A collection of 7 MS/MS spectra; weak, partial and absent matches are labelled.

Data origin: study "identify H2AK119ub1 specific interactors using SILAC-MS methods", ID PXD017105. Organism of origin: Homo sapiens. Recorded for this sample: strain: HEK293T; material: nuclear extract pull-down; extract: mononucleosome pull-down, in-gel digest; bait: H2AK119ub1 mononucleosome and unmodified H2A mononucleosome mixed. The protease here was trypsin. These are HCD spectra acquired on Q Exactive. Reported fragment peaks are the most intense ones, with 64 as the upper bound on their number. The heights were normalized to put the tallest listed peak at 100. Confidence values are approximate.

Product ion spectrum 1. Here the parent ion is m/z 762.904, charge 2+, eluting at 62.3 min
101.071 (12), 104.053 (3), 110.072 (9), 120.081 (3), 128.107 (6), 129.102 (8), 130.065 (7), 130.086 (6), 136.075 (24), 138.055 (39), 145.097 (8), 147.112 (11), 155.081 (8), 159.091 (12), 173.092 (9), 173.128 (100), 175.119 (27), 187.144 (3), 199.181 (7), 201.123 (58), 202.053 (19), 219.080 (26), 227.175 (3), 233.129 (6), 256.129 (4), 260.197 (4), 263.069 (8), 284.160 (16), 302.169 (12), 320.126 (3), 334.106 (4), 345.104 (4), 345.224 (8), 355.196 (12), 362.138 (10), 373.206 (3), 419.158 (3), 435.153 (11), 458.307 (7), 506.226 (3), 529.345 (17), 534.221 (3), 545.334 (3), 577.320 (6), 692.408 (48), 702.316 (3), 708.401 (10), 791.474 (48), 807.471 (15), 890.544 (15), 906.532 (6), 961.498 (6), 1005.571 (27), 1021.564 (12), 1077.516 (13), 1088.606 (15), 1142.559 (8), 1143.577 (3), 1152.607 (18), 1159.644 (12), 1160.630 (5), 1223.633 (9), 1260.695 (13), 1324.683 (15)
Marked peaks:
* 175.12 = y1 +R
* 345.22 = y2 +K(ac)
* 458.31 = y3 +L
* 529.35 = y4 +A
* 692.41 = y5 +Y
* 791.47 = y6 +V
* 890.54 = y7 +V
* 1005.57 = y8 +D
* 1152.61 = y9 +M(ox)
* 1223.63 = y10 +A
* 1324.68 = y11 +T
* 201.12 = b2 +TV
* 302.17 = b3 +T
* 373.21 = b4 +A
* 1088.61 = y9-CH4SO
* 1159.64 = y10-CH4SO
* 1260.70 = y11-CH4SO
* 284.16 = b3-H2O
* 355.20 = b4-H2O
* 173.13 = a2
* 145.10 = int(TA-CO)
* 155.08 = int(TA-H2O)
* 173.09 = int(TA)
* 219.08 = int(AM(ox))
* 263.07 = int(M(ox)D)
* 320.13 = int(TAM(ox))
* 334.11 = int(AM(ox)D)
* 362.14 = int(M(ox)DV)
* 435.15 = int(TAM(ox)D)
* 104.05 = immonium M
* 136.08 = immonium Y
Candidates:
1. TVTAM(ox)DVVYALK(ac)R (prob. 90%)

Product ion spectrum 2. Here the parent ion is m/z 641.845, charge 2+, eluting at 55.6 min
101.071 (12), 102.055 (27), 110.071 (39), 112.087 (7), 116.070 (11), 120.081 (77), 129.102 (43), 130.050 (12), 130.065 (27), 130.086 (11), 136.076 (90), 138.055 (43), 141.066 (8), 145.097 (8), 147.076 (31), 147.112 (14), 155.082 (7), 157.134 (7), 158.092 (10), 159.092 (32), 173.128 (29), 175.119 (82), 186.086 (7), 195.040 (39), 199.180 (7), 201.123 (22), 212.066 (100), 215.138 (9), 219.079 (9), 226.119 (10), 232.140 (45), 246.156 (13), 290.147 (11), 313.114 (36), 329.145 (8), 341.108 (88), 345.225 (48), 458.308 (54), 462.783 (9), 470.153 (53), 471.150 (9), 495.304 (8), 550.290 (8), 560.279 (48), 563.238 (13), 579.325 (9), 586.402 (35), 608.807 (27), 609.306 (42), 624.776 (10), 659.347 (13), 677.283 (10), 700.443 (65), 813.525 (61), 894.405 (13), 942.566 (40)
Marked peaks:
* 175.12 = y1 +R
* 232.14 = y2 +G
* 345.23 = y3 +L
* 458.31 = y4 +L
* 586.40 = y5 +K
* 700.44 = y6 +N
* 813.53 = y7 +L
* 942.57 = y8 +E
* 212.07 = b2 +ND(-h2o)
* 341.11 = b3 +E
* 470.15 = b4 +E
* 158.09 = y1-NH3
* 462.78 = y8-H2O^2
* 195.04 = b2-NH3
* 313.11 = a3
* 102.06 = immonium E
* 112.09 = immonium R-NH3
Candidates:
1. ND(-h2o)EELNKLLGR (prob. 90%)

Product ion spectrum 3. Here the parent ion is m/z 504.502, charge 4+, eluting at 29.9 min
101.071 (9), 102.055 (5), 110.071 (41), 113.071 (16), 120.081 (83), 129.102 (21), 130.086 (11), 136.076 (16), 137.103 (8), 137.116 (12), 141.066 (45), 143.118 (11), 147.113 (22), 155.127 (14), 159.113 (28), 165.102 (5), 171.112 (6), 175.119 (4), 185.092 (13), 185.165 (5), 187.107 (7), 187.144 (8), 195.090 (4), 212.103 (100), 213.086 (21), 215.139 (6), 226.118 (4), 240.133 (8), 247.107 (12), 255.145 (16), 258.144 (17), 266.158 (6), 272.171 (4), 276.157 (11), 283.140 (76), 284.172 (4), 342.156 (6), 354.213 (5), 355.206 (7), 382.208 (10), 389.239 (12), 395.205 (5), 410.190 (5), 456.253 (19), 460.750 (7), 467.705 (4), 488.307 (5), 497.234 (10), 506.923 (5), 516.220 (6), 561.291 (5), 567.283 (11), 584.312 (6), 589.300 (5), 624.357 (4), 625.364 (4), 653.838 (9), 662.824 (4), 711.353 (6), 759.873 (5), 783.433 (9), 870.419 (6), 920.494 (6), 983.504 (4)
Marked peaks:
* 147.11 = y1 +K
* 276.16 = y2 +E
* 389.24 = y3 +L
* 488.31 = y4 +V
* 625.36 = y5 +H
* 783.43 = y7 +SA
* 920.49 = y8 +H
* 460.75 = y8^2
* 653.84 = y12^2
* 711.35 = y13^2 +D
* 759.87 = y14^2 +P
* 506.92 = y14^3
* 141.07 = b2 +(+26)-GG
* 212.10 = b3 +A
* 283.14 = b4 +A
* 382.21 = b5 +V
* 497.23 = b6 +D
* 870.42 = b18^2
* 129.10 = y1-H2O
* 130.09 = y1-NH3
* 258.14 = y2-H2O
* 113.07 = a2
* 255.15 = a4
* 354.21 = a5
* 143.12 = int(AV-CO)
* 171.11 = int(AV)
* 185.09 = int(DP-CO)
* 213.09 = int(DP)
* 395.21 = int(SAHV)
* 102.06 = immonium E
* 110.07 = immonium H
Candidates:
1. (+26)-GGAAVDPDSGLEHSAHVLEK (prob. 90%)

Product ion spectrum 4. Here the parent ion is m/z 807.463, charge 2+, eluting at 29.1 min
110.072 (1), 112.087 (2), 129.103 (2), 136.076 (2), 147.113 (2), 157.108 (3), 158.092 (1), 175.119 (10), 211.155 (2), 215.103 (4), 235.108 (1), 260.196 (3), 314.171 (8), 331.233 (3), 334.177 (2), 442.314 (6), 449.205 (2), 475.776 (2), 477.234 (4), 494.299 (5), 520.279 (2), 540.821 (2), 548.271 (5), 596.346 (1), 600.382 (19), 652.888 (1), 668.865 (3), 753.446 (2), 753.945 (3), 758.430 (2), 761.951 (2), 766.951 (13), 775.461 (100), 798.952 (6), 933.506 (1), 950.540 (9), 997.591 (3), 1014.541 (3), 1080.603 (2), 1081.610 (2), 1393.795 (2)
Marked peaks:
* 175.12 = y1 +R
* 600.38 = y5
* 997.59 = y8 +PKD(cam)
* 1014.54 = b8
* 157.11 = y1-H2O
* 158.09 = y1-NH3
* 950.54 = b8-CH4SO
* 775.46 = parent-CH4SO^2
* 798.95 = parent-NH3^2
* 112.09 = immonium R-NH3
Candidates:
1. RVTIM(ox)PKD(cam)IQLAR (prob. 25%)
2. RVTIM(ox)PK(cam)DIQLAR (prob. 15%)
Localization is not certain.

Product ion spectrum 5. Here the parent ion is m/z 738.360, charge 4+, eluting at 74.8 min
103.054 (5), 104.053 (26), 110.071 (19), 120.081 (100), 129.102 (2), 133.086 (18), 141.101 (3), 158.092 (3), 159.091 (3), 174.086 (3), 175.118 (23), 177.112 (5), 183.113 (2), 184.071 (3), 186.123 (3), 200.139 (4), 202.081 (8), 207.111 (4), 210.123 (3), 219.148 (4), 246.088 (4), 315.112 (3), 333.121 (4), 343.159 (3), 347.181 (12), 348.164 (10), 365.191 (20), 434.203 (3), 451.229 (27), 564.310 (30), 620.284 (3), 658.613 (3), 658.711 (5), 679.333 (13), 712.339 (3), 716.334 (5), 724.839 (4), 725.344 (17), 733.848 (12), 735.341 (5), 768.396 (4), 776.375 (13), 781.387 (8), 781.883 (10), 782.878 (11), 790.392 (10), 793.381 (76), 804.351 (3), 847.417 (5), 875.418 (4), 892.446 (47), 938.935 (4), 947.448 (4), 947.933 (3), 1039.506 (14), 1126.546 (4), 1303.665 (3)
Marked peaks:
* 175.12 = y1 +R
* 451.23 = y3 +FE
* 564.31 = y4 +I
* 679.33 = y5 +D
* 793.38 = y6 +N
* 892.45 = y7 +V
* 1039.51 = y8 +F
* 1126.55 = y9 +S
* 365.19 = b3 +QVH
* 735.34 = b6 +PD(cam)T
* 733.85 = b14^2
* 790.39 = b15^2 +I
* 158.09 = y1-NH3
* 434.20 = y3-NH3
* 875.42 = y7-NH3
* 210.12 = b2-H2O
* 347.18 = b3-H2O
* 348.16 = b3-NH3
* 724.84 = b14-H2O^2
* 725.34 = b14-NH3^2
* 781.39 = b15-H2O^2
* 781.88 = b15-NH3^2
* 947.45 = b18-H2O^2
* 947.93 = b18-NH3^2
* 200.14 = a2
* 174.09 = int(NS-CO)
* 184.07 = int(NS-H2O)
* 202.08 = int(NS)
* 246.09 = int(MN)
* 315.11 = int(MNS-H2O)
* 333.12 = int(MNS)
* 343.16 = int(NDI)
* 104.05 = immonium M
* 110.07 = immonium H
* 120.08 = immonium F
Candidates:
1. QVHPD(cam)TGISSKAMGIMNSFVNDIFER (prob. 20%)
2. QVHPDTGISSK(cam)AMGIMNSFVNDIFER (prob. 10%)
3. QVHPDTGISSKAM(cam)GIMNSFVNDIFER (prob. 5%)
Localization is not certain.

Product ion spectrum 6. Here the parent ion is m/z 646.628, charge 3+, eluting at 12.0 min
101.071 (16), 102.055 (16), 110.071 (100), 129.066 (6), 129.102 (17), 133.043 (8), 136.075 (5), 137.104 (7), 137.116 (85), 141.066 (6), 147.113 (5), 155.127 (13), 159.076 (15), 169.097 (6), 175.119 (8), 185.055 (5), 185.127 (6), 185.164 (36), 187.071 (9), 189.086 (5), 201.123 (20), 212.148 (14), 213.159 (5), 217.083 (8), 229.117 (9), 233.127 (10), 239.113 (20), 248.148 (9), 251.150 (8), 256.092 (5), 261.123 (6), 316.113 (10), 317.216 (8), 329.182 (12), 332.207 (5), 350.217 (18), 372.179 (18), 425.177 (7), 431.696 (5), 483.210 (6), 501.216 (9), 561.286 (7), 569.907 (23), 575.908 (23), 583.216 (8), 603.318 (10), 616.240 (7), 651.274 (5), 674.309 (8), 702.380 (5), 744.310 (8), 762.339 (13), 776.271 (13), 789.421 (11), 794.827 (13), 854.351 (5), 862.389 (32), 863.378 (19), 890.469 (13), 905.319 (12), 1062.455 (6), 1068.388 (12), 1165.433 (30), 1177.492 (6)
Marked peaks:
* 155.13 = y1 +K(+8)
* 212.15 = y2 +G
* 372.18 = y3 +C(cam)
* 501.22 = y4 +E
* 616.24 = y5 +D
* 776.27 = y6 +C(cam)
* 905.32 = y7 +E
* 1068.39 = y8 +Y
* 1165.43 = y9 +P
* 583.22 = y9^2
* 651.27 = y10^2 +K(+8)
* 744.31 = y12^2 +GE
* 794.83 = y13^2 +T
* 863.38 = y14^2 +H
* 575.91 = y14^3
* 213.16 = b2 +VI
* 350.22 = b3 +H
* 137.12 = y1-H2O
* 483.21 = y4-H2O
* 854.35 = y14-H2O^2
* 332.21 = b3-H2O
* 185.16 = a2
* 141.07 = int(TG-H2O)
* 159.08 = int(TG)
* 187.07 = int(GE)
* 233.13 = int(PY-CO)
* 239.11 = int(HT)
* 251.15 = int(IH)
* 261.12 = int(PY)
* 425.18 = int(HTGE)
* 102.06 = immonium E
* 110.07 = immonium H
* 133.04 = immonium C(cam)
* 136.08 = immonium Y
Candidates:
1. VIHTGEK(+8)PYEC(cam)DEC(cam)GK(+8) (prob. 99%)

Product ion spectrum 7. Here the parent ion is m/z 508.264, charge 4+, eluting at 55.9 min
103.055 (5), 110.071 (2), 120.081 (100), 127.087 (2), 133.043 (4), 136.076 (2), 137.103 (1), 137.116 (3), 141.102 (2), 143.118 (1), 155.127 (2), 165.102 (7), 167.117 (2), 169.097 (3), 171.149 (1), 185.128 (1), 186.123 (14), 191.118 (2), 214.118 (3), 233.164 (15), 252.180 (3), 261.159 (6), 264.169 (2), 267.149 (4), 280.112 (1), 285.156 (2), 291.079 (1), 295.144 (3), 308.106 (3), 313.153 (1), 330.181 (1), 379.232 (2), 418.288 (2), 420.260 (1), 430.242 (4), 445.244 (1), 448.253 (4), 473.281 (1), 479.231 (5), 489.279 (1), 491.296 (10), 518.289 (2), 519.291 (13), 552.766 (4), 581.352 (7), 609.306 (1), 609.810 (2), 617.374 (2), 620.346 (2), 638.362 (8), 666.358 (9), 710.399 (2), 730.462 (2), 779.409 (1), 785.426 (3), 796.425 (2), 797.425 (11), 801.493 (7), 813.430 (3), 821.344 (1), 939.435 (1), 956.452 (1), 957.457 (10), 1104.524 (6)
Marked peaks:
* 155.13 = y1 +K(+8)
* 252.18 = y2 +P
* 418.29 = y3 +R(+10)
* 581.35 = y4 +Y
* 710.40 = y5 +E
* 797.43 = y6 +S
* 957.46 = y7 +C(cam)
* 479.23 = y7^2
* 1104.52 = y8 +F
* 552.77 = y8^2
* 609.31 = y9^2 +L
* 264.17 = b2 +R(+10)P
* 448.25 = b4 +PS
* 519.29 = b5 +A
* 666.36 = b6 +F
* 813.43 = b7 +F
* 137.12 = y1-H2O
* 779.41 = y6-H2O
* 430.24 = b4-H2O
* 420.26 = a4
* 491.30 = a5
* 638.36 = a6
* 785.43 = a7
* 233.16 = int(FL-CO)
* 261.16 = int(FL)
* 267.15 = int(FF-CO)
* 280.11 = int(FC(cam)-CO)
* 295.14 = int(FF)
* 308.11 = int(FC(cam))
* 330.18 = int(YR(+10))
* 120.08 = immonium F
* 133.04 = immonium C(cam)
* 136.08 = immonium Y
* 609.81 = y9^2 M+1
Candidates:
1. R(+10)PPSAFFLFC(cam)SEYR(+10)PK(+8) (prob. 99%)